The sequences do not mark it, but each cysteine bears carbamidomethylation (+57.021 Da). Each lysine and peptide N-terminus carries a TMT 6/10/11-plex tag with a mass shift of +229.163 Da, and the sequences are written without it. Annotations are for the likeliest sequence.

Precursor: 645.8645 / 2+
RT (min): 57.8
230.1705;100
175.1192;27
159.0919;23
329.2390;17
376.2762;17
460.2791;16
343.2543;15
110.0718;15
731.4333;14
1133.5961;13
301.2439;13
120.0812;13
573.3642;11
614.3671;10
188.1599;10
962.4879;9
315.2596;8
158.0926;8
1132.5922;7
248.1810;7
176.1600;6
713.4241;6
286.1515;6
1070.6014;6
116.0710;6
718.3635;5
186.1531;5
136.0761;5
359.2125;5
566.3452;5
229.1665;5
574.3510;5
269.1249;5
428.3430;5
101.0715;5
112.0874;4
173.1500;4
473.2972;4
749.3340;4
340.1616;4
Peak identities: 175.1192: y1 | 718.3635: y6 | 962.4879: y8 | 329.2390: b1 | 460.2791: b2 | 573.3642: b3 | 731.4333: b5 | 158.0926: y1-NH3 | 286.1515: y2-NH3 | 713.4241: b5-H2O | 301.2439: a1 | 101.0715: Q immonium | 112.0874: R-NH3 immonium | 159.0919: W immonium | 230.1705: cleaved tag
Sequences that fit: {"VMLASWAQR": "99%"}
Modifications: only the fixed ones
Calculated monoisotopic mass: 1289.7117 Da
Precursor mass error: +2.1 ppm
Share of listed intensity explained: 59%
Bond coverage: 5 of 8
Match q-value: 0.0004
Protein's organism: Mus musculus
Neutral mass: 1289.714 Da
Residues the ladder does not order: A4-S5, W6-Q8

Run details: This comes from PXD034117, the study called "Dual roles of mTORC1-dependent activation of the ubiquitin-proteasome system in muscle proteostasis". Source organism: Mus musculus. The sample: material: skeletal muscle. The proteins had been digested by trypsin. Note that the instrument was Q Exactive HF.